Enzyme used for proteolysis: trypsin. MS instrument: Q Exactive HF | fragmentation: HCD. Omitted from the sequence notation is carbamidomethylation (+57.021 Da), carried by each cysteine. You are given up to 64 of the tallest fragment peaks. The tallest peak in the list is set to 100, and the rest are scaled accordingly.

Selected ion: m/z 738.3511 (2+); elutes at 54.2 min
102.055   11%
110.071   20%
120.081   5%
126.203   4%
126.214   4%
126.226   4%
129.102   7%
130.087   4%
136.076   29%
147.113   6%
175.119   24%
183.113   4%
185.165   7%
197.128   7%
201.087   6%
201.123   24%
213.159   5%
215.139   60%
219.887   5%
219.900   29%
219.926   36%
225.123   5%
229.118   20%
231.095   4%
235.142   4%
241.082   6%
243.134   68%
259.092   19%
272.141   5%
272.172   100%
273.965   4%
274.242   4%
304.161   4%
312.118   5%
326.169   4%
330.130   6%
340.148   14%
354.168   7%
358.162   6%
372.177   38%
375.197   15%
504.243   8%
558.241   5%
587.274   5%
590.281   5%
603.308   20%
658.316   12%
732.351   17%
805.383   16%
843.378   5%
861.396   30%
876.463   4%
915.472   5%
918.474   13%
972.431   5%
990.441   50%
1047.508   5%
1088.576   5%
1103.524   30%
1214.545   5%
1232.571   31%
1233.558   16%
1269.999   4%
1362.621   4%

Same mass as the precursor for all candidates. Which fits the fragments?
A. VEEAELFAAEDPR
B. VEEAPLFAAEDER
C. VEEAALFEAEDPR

(A)
Matched b and y ions stand at 10 for A, 5 for B and 6 for C.

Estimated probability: 0.90
What each peak is:
| m/z | ion |
|---|---|
| 175.119 | y1 |
| 272.172 | y2 |
| 587.274 | y5 |
| 658.316 | y6 |
| 805.383 | y7 |
| 918.474 | y8 |
| 1047.508 | y9 |
| 229.118 | b2 |
| 358.162 | b3 |
| 558.241 | b5 |
| 340.148 | b3-H2O |
| 201.123 | a2 |
| 312.118 | internal EEA-H2O |
| 330.130 | internal EEA |
| 102.055 | imm E |
| 120.081 | imm F |
Likely co-fragmented peptide: IEELEEEVEAER/2 at m/z 737.85, with b2 243.134, y2 304.161, b3 372.177, y3 375.197, y4 504.243, y5 603.308, y6 732.351, y7 861.396, y8 990.441, y9 1103.524, y10 1232.571